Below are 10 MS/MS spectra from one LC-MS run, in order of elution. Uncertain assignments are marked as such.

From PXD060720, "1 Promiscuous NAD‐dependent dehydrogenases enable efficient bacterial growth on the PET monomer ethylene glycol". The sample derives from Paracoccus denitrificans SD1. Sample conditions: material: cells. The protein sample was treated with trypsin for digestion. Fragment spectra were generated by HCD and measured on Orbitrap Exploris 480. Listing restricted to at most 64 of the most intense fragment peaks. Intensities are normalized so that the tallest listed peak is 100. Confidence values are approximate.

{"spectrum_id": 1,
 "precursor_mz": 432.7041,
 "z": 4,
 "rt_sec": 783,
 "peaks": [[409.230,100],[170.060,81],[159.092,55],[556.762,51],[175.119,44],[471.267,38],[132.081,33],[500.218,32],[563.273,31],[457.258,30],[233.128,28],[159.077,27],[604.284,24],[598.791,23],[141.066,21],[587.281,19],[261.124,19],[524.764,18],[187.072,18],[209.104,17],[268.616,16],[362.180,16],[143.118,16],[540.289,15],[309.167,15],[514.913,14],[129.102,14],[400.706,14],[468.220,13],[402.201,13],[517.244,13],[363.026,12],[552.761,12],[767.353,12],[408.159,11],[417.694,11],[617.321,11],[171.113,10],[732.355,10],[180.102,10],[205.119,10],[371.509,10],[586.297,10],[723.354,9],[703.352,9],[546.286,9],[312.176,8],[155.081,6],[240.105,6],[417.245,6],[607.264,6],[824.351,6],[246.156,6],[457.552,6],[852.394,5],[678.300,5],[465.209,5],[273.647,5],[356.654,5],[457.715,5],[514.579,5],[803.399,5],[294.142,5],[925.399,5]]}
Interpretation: WATHGAATEAN[Deamidated]AHPHR - 99%
PTMs: deamidation on N11; Chemical formula: C74H106N26O23; Cleavages seen: 10 of 15; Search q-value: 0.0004; Precursor neutral mass: 1726.787 Da
Fragment assignments:
ion	m/z
imm. W	159.09
y1	175.12
y3^2+	205.12
y4^2+	273.65
y5^2+	309.17
y2	312.18
y7^2+	402.20
y3	409.23
y8-18^2+	457.72
y15^3+	514.58
y9^2+	517.24
y4	546.29
y10^2+	552.76
y5	617.32
y6	732.36
y7	803.40
b9	925.40

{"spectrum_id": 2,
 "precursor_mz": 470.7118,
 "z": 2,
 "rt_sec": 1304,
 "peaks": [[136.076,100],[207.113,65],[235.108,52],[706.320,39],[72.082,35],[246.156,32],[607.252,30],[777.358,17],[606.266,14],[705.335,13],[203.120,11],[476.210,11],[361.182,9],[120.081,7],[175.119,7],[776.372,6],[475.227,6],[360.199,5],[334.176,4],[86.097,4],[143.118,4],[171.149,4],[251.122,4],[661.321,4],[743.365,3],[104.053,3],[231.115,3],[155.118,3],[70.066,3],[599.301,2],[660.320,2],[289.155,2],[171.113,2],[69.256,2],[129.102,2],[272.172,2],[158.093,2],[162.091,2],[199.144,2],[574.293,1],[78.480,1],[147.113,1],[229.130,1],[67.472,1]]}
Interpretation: YAVMDN[Deamidated]AR - 98%
PTMs: deamidation on N6; Chemical formula: C39H61N11O14S; Cleavages seen: 7 of 7; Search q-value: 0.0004; Precursor neutral mass: 939.409 Da
Fragment assignments:
ion	m/z
imm. V	72.08
imm. M	104.05
imm. Y	136.08
AV-28 internal	143.12
y1-17	158.09
AV internal	171.11
y1	175.12
VM-28 internal	203.12
a2	207.11
y2-17	229.13
VM internal	231.12
b2	235.11
y2	246.16
b3	334.18
y3	361.18
y4	476.21
y5	607.25
y6	706.32
y7	777.36

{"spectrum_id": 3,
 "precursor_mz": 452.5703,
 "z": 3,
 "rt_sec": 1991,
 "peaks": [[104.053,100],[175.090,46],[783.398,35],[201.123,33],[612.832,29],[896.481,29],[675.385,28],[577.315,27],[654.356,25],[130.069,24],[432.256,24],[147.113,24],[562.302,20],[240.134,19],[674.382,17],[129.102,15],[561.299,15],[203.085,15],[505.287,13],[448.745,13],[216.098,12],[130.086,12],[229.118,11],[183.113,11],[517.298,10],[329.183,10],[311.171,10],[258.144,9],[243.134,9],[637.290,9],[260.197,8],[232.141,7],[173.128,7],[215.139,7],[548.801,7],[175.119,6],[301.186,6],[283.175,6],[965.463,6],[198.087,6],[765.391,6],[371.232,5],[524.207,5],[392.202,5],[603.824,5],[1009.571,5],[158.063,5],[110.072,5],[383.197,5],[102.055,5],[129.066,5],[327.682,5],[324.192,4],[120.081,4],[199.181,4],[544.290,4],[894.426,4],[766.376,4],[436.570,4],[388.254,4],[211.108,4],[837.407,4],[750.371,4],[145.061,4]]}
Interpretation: MAGSLIEHEQIK - 99%
PTMs: none; Chemical formula: C58H98N16O19S; Cleavages seen: 11 of 11; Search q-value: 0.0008; Precursor neutral mass: 1354.689 Da
Fragment assignments:
ion	m/z
imm. E	102.06
imm. M	104.05
imm. H	110.07
AG internal	129.07
y1-18	129.10
y1-17	130.09
GS internal	145.06
y1	147.11
SL-28 internal	173.13
a2	175.09
SL-18 internal	183.11
AGS-18 internal	198.09
SL internal	201.12
b2	203.09
IE-28 internal	215.14
AGS internal	216.10
GSL-18 internal	240.13
IE internal	243.13
GSL internal	258.14
y2	260.20
y5^2+	327.68
AGSL internal	329.18
y3-17	371.23
y6-18^2+	383.20
y3	388.25
y6^2+	392.20
y7^2+	448.75
y8^2+	505.29
y4	517.30
EHEQ internal	524.21
y9^2+	548.80
y10^2+	577.32
y11-18^2+	603.82
y11^2+	612.83
y5	654.36
y6-18	765.39
y6-17	766.38
y6	783.40
y7	896.48
y8	1009.57

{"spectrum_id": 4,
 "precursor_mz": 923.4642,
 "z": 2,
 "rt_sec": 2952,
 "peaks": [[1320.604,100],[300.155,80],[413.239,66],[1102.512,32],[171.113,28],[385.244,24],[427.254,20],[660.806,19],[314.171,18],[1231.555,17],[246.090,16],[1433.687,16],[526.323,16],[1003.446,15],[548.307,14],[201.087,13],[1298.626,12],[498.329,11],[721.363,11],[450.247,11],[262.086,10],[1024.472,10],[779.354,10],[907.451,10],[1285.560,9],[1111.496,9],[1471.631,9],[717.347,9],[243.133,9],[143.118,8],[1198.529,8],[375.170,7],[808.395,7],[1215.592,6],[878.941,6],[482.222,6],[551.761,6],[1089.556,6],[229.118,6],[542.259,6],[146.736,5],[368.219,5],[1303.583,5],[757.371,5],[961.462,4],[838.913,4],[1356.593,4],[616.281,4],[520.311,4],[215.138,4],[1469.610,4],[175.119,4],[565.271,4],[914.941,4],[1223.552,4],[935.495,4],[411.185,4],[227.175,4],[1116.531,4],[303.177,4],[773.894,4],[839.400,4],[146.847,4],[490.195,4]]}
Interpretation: VAEILPSNDKPAEAAVEA + a sodium ion in place of a proton (+21.982 Da) (site open) - 40%; anything else - 60%
Precursor neutral mass: 1844.914 Da
Fragment assignments:
ion	m/z
a2	143.12
b2	171.11
y2-18	201.09
EI-28 internal	215.14
IL internal	227.18
VE internal	229.12
EI internal	243.13
b3	300.16
AEI internal	314.17
a4	385.24
b4	413.24
AEIL internal	427.25
a5	498.33
b5	526.32
y13^2+	660.81
y14^2+	717.35
y8	757.37
y15^2+	773.89
b17^2+	878.94
b9	961.46
b10	1089.56
y12	1223.55
y13-17	1303.58
y13	1320.60
y14	1433.69

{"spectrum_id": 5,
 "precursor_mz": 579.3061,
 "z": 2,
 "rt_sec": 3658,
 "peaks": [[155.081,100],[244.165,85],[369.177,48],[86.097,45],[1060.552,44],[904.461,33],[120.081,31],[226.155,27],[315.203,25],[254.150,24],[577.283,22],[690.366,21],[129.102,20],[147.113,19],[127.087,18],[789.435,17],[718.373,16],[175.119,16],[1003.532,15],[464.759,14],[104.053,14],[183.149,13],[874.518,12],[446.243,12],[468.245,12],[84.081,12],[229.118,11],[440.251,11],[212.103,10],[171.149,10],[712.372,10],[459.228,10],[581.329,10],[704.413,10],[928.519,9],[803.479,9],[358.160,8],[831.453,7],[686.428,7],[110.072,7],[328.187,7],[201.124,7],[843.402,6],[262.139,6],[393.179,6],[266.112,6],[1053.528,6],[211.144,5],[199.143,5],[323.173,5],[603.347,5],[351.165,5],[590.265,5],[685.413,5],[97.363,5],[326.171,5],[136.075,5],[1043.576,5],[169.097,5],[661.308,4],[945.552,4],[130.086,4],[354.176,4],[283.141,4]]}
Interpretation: PGVDVIMMAPK - 99%
PTMs: none; Chemical formula: C51H88N12O14S2; Cleavages seen: 10 of 10; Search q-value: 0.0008; Precursor neutral mass: 1156.598 Da
Fragment assignments:
ion	m/z
imm. K-17	84.08
imm. L/I	86.10
imm. M	104.05
a2	127.09
y1-18	129.10
y1-17	130.09
y1	147.11
b2	155.08
AP internal	169.10
a3	226.16
y2	244.17
b3	254.15
y3	315.20
DVI internal	328.19
b4-18	351.17
b4	369.18
a5	440.25
y4	446.24
DVIM internal	459.23
b5	468.25
y5	577.28
b6	581.33
y6	690.37
b7	712.37
y7	789.44
b8	843.40
y8	904.46
y9	1003.53
y10	1060.55

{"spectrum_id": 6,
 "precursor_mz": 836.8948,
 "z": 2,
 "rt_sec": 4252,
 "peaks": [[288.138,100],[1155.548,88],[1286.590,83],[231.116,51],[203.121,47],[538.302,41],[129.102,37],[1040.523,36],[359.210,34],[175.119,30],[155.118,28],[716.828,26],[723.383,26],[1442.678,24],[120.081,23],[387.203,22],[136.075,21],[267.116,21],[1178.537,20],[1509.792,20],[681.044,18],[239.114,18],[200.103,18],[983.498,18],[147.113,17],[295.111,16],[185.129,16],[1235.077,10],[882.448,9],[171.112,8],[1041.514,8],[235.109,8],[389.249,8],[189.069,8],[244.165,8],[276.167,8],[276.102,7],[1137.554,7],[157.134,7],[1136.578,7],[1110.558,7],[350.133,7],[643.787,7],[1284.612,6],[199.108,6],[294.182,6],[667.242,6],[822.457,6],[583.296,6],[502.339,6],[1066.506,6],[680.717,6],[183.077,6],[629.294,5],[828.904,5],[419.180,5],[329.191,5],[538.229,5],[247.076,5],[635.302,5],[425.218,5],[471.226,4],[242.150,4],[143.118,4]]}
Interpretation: VMGVMN[+0.9840]GTCNYILTR - 90%
Precursor neutral mass: 1671.775 Da
Fragment assignments:
ion	m/z
imm. Y	136.08
y1	175.12
MG internal	189.07
a2	203.12
b2	231.12
MN[+0.9840] internal	247.08
y2	276.17
b3	288.14
a4	359.21
b4	387.20
y3	389.25
MGVM internal	419.18
y4	502.34
y7	882.45
y8	983.50
y9	1040.52
y10	1155.55
y11	1286.59
y13	1442.68

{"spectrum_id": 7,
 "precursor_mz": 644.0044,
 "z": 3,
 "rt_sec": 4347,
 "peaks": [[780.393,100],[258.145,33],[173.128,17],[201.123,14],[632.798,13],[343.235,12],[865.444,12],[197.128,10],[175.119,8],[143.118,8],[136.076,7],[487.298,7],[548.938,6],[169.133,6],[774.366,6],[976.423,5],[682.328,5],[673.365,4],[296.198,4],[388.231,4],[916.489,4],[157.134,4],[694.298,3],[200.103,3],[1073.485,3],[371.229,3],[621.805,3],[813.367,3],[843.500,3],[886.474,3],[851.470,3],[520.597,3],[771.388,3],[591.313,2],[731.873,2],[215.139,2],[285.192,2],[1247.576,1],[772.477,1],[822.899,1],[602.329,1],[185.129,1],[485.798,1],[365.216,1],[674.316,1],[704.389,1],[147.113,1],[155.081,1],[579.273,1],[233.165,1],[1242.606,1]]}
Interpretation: SLGIPVVPGSDGGVADVAAAR plus a sodium ion in place of a proton (+21.982 Da), site not determined - 90%
Precursor neutral mass: 1928.991 Da
Fragment assignments:
ion	m/z
PG internal	155.08
PV-28 internal	169.13
a2	173.13
y1	175.12
PV internal	197.13
b2	201.12
b3	258.15
PVV internal	296.20
a4	343.24
b4	371.23
y4	388.23
y5	487.30
y6	602.33
y14^2+	632.80
y7	673.37
y15^2+	682.33
y16^2+	731.87
y17-18^2+	771.39
y17^2+	780.39
y19^2+	865.44
y10	886.47

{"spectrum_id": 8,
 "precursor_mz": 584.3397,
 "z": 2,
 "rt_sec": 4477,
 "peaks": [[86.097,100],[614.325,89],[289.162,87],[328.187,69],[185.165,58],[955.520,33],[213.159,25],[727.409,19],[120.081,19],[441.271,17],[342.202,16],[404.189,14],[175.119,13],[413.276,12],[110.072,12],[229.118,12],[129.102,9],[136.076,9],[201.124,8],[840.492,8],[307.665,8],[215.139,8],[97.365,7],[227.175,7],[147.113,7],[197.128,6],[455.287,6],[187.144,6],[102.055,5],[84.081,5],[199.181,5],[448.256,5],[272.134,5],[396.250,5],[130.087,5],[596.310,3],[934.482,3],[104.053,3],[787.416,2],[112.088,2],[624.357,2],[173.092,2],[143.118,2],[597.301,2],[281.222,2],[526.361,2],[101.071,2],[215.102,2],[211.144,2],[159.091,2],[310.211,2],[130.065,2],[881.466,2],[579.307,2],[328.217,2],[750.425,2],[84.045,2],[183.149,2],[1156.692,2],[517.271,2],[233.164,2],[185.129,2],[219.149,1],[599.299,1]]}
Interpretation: LVDLLPLN[Deamidated]NR - 99%
PTMs: deamidation on N8; Chemical formula: C52H90N14O16; Cleavages seen: 8 of 9; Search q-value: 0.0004; Precursor neutral mass: 1166.665 Da
Fragment assignments:
ion	m/z
imm. L/I	86.10
imm. R-17	112.09
y1	175.12
LP-28 internal	183.15
a2	185.17
LL-28 internal	199.18
DL-28 internal	201.12
LP internal	211.14
b2	213.16
VD internal	215.10
LL internal	227.18
DL internal	229.12
y2-17	272.13
y2	289.16
y5^2+	307.67
b3	328.19
DLL internal	342.20
y3	404.19
a4	413.28
b4	441.27
y4	517.27
y5-17	597.30
y5	614.33
y6	727.41
y7	840.49
y8	955.52

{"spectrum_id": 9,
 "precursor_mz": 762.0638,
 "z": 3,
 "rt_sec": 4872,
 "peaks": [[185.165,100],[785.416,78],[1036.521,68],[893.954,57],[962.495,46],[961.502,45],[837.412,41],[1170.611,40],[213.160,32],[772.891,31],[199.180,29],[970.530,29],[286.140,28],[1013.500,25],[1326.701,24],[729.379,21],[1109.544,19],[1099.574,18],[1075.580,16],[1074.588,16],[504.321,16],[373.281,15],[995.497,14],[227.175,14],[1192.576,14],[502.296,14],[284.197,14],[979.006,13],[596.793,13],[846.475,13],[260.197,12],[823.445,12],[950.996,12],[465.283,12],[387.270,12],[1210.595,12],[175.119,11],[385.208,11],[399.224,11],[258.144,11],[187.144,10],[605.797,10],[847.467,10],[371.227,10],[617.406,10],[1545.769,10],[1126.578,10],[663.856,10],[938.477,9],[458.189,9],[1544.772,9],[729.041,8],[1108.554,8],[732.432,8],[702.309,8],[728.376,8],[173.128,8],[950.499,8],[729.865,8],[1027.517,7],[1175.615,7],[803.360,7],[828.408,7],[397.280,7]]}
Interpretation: VLN[Deamidated]GILESMGVAEGKPADDVLR - 99%
PTMs: deamidation on N3; Chemical formula: C98H166N26O34S; Cleavages seen: 16 of 21; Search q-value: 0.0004; Precursor neutral mass: 2283.170 Da
Fragment assignments:
ion	m/z
y1	175.12
a2	185.17
IL-28 internal	199.18
b2	213.16
IL internal	227.18
GIL internal	284.20
LN[Deamidated]G internal	286.14
b4	385.21
y3	387.27
LN[Deamidated]GI internal	399.22
y4	502.30
y13^2+	663.86
y21^3+	729.04
y14^2+	729.38
y15^2+	772.89
y7	785.42
y16-18^2+	828.41
y16^2+	837.41
y17^2+	893.95
y18^2+	950.50
y18^2+ iso1	951.00
y9	970.53
y19^2+	979.01
y20-18^2+	1027.52
y20^2+	1036.52
y10	1099.57
y11	1170.61
y13	1326.70
y15	1544.77
y15 iso1	1545.77

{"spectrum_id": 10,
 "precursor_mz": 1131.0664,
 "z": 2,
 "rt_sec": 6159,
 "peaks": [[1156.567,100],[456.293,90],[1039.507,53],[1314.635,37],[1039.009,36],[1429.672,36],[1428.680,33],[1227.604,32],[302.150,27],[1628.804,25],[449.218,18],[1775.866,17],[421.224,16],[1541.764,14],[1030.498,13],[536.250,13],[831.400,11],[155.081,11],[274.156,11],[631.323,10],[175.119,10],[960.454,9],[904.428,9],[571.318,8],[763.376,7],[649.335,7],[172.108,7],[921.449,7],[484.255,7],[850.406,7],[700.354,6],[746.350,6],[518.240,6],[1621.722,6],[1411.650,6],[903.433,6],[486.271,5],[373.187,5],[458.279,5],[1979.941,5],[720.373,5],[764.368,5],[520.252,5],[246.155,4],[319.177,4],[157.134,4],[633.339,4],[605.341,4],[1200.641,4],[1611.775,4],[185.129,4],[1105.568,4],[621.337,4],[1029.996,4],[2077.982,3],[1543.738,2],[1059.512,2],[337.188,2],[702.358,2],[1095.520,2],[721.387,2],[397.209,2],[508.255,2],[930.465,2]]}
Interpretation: ALPGFFSLNSAPVEMEDPLAR - 99%
PTMs: none; Chemical formula: C102H157N25O31S; Cleavages seen: 16 of 20; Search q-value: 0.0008; Precursor neutral mass: 2260.118 Da
Fragment assignments:
ion	m/z
PG internal	155.08
a2	157.13
y1	175.12
b2	185.13
y2	246.16
PGF internal	302.15
APVE internal	397.21
PGFF internal	449.22
y4	456.29
a5	458.28
b5	486.27
PGFFS internal	536.25
y5	571.32
a6	605.34
b6	633.34
PGFFSL internal	649.34
b7-18	702.36
b7	720.37
y7	831.40
b9-17	930.47
y8	960.45
y19-18^2+	1030.00
y19-17^2+	1030.50
y19^2+	1039.01
y19^2+ iso1	1039.51
y9	1059.51
b11	1105.57
y10	1156.57
y11	1227.60
y12	1314.64
y13-17	1411.65
y13	1428.68
y13 iso1	1429.67
y14	1541.76
y15-17	1611.78
y15	1628.80
y16	1775.87
y18	1979.94